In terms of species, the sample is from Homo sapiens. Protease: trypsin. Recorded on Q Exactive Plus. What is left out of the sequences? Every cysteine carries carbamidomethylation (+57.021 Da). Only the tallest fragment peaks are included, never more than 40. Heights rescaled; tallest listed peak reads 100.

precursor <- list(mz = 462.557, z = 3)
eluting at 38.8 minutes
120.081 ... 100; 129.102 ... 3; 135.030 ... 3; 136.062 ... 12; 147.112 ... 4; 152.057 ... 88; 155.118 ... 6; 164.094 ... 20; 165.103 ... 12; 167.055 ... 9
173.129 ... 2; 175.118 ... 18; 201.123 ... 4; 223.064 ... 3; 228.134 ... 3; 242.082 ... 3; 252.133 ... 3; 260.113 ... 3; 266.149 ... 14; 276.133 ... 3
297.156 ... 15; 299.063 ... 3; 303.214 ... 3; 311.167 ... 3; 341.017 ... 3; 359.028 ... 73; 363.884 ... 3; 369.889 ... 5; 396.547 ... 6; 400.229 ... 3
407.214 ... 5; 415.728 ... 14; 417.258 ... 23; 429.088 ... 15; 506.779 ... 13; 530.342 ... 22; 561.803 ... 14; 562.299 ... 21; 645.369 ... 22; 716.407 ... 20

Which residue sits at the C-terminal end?
Arginine (R)

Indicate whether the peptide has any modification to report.
The answer is yes: phosphorylation on S3.

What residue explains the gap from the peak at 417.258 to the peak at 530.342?
Subtraction gives 113.084, which matches the residue mass of leucine or isoleucine (L/I) (113.084).

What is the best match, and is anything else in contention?
1) FQS(ph)LNADINKR 99%

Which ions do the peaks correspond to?
y1 = 175.118; y2 = 303.214; y3 = 417.258; y4 = 530.342; y5 = 645.369; y6 = 716.407; y7^2 = 415.728; b2 = 276.133; y3-17 = 400.229; y7-17^2 = 407.214; y9-98^2 = 506.779; int. LN = 228.134; imm(F) = 120.081

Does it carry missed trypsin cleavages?
Cleavage was missed after K10, for a total of 1.

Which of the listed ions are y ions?
y1, y2, y3, y4, y5, y6 and y7.

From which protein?
Leukocyte elastase inhibitor (SERPINB1, P30740), residues 70 to 80.

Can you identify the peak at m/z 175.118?
The peak at m/z 175.118 is y1: the last residue (R), charge 1+.